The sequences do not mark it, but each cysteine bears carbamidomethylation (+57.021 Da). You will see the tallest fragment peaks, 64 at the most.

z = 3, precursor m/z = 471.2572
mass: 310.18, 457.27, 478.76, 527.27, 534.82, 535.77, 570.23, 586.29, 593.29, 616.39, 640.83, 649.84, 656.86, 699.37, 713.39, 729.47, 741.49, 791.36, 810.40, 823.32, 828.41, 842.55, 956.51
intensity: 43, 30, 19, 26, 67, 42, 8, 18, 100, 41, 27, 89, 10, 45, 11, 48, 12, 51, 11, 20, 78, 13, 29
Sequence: ILDNKELEFYK, 0.99
Mods: none
Monoisotopic mass: 1410.7395 Da
Precursor mass error: +7.3 ppm
Observed mass: 1410.750 Da
Order not fixed by the main ion series: D3-N4, E8-F9, Y10-K11
Ion assignments: 310.18 -> y2 | 586.29 -> y4 | 699.37 -> y5 | 828.41 -> y6 | 956.51 -> y7 | 478.76 -> y7²⁺ | 593.29 -> y9²⁺ | 649.84 -> y10²⁺ | 713.39 -> b6 | 810.40 -> y6-H2O | 527.27 -> y8-NH3²⁺ | 640.83 -> y10-H2O²⁺

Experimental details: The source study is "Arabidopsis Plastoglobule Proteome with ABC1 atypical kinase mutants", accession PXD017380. The specimen is from Arabidopsis thaliana. Sample details: strain: Col-0; time: 2.5 weeks growth; medium: soil, 16 hour photoperiod. The enzyme used for digestion was trypsin. The experiment used Q Exactive as its mass spectrometer.